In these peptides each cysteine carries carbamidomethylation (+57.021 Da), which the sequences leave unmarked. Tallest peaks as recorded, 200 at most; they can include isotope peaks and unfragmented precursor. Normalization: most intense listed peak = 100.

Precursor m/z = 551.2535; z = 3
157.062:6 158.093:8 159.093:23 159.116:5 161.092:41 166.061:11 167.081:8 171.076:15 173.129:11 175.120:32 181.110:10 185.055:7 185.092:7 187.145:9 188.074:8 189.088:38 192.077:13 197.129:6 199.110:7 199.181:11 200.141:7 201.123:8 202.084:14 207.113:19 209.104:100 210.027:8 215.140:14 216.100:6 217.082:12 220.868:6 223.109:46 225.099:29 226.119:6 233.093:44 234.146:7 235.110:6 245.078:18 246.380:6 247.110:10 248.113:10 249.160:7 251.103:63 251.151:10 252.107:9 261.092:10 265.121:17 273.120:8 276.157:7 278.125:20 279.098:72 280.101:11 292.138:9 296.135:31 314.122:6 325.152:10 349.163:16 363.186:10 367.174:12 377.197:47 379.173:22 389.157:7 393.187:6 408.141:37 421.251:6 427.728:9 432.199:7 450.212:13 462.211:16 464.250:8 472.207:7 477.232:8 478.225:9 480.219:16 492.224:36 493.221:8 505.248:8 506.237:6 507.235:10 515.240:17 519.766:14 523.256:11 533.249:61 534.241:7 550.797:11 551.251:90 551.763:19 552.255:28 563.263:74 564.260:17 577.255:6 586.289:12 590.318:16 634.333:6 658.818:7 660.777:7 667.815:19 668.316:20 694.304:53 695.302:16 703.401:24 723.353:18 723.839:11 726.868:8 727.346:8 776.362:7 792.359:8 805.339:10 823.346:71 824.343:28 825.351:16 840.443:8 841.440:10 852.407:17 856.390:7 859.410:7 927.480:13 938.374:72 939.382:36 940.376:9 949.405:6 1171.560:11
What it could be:
* TSEYDESHLLNSEK (probable)
PTMs: none | Chemical formula: C69H106N18O29 | Monoisotopic mass: 1650.7373 Da | Mass error: +0.8 ppm | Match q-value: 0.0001
Labelled peaks:
276.157 → y2+
363.186 → y3+
477.232 → y4+
590.318 → y5+
703.401 → y6+
927.480 → y8+
464.250 → y8++
1171.560 → y10+
586.289 → y10++
667.815 → y11++
189.088 → b2+
519.766 → y9-H2O++
658.818 → y11-H2O++
171.076 → b2-H2O+
161.092 → a2+
551.251 → parent+++
668.316 → y11++ M+1
Likely also present: YDEMADAMR (2+, m/z 551.22): y1+ 175.120, b2+ 279.098, y3+ 377.197, b3+ 408.141, y4+ 492.224, y5+ 563.263, y6+ 694.304, y7+ 823.346, y8+ 938.374

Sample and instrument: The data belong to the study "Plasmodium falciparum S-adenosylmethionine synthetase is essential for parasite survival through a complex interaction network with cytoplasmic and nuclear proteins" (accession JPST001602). The study characterises S-adenosylmethionine synthetase (PfSAMS) of Plasmodium falciparum with a conditional knockdown and proximity-dependent biotin identification (BioID). Parasite lines expressing PfSAMS fused to GFP-BirA were biotin-labelled, and biotinylated proteins from schizonts or gametocytes were enriched on streptavidin and compared with controls to define the PfSAMS interaction network. Experimental condition: organism: Plasmodium falciparum; strain: NF54; extract: streptavidin pull-down of biotinylated proteins; method: nanoLC-MS/MS Orbitrap Exploris 480 DDA positive mode. The proteins were cleaved with trypsin. MS/MS fragmentation: HCD.